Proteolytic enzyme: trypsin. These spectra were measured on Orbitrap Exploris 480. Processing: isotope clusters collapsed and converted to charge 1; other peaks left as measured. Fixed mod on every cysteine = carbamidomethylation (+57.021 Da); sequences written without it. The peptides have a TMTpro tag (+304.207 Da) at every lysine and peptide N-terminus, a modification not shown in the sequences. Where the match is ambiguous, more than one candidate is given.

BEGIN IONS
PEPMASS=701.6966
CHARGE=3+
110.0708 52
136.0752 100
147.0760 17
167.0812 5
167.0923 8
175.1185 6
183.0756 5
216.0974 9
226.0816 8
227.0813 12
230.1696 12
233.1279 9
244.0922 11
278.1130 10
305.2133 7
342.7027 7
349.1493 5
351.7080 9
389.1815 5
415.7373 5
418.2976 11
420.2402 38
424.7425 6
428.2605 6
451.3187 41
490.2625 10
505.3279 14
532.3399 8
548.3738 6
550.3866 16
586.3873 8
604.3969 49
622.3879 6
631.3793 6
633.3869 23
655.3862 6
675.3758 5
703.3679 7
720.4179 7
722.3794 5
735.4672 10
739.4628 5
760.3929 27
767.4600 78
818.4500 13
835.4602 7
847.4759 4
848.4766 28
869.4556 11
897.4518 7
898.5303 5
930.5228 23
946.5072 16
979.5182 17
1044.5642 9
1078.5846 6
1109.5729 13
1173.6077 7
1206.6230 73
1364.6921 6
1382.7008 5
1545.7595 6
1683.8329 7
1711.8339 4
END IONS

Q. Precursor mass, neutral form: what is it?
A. 2102.068 Da = 3 × (m/z − 1.00728).

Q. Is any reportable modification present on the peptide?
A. No modification to report.

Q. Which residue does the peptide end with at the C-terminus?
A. R (arginine).

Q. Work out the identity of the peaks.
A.
m/z 175.1185: y1 +R
m/z 428.2605: y4 +PGV
m/z 655.3862: y6 +LN
m/z 818.4500: y7 +Y
m/z 946.5072: y8 +Q
m/z 1109.5729: y9 +Y
m/z 1206.6230: y10 +P
m/z 1683.8329: y14
m/z 420.2402: b1 +D
m/z 703.3679: b3 +PW
m/z 760.3929: b4 +G
m/z 897.4518: b5 +H
m/z 675.3758: a3
m/z 869.4556: a5
m/z 389.1815: int. PYQ
m/z 110.0708: immonium H
m/z 136.0752: immonium Y
m/z 305.2133: intact tag

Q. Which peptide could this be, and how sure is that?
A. DPWGHPYQYLNPGVR, 0.99

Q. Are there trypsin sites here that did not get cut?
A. There are none.

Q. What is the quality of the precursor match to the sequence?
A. The error is +1.0 ppm relative to the theoretical m/z of 701.6959.